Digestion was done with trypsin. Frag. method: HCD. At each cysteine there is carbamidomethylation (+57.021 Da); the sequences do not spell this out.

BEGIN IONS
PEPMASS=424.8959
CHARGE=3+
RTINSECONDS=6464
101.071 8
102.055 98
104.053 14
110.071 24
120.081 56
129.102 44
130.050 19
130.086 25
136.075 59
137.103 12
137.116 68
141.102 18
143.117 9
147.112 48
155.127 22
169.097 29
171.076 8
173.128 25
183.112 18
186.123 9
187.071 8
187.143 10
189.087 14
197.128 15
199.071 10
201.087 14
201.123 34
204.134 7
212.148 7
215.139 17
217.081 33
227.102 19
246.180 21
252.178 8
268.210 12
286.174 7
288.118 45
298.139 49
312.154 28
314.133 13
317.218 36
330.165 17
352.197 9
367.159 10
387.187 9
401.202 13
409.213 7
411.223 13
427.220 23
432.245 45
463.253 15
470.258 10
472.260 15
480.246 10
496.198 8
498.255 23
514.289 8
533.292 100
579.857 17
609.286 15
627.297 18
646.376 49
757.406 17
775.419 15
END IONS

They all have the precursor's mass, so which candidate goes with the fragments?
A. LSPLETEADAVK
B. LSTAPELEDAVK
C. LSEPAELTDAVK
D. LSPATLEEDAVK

C. The matched b and y ions number 5 for A, 6 for B, 13 for C and 6 for D.

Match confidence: very strong
What each peak is: 102.055 (immonium E) | 129.102 (y1-H2O+) | 130.086 (y1-NH3+) | 141.102 (int. PA-CO) | 147.112 (y1+) | 169.097 (int. PA) | 173.128 (a2+) | 183.112 (b2-H2O+) | 187.071 (int. DA) | 187.143 (int. LT-CO) | 189.087 (int. SE-CO) | 197.128 (int. LT-H2O) | 199.071 (int. SE-H2O) | 201.087 (int. AE) | 201.123 (b2+) | 215.139 (int. LT) | 217.081 (int. SE) | 227.102 (int. EP) | 246.180 (y2+) | 288.118 (int. TDA) | 298.139 (int. EPA) | 312.154 (b3-H2O+) | 314.133 (int. SEP) | 317.218 (y3+) | 330.165 (b3+) | 387.187 (int. TDAV) | 401.202 (int. LTDA) | 411.223 (int. PAEL) | 427.220 (b4+) | 432.245 (y4+) | 463.253 (y9-H2O++) | 470.258 (a5+) | 472.260 (y9++) | 480.246 (b5-H2O+) | 498.255 (b5+) | 533.292 (y5+) | 609.286 (b6-H2O+) | 627.297 (b6+) | 646.376 (y6+) | 757.406 (y7-H2O+) | 775.419 (y7+)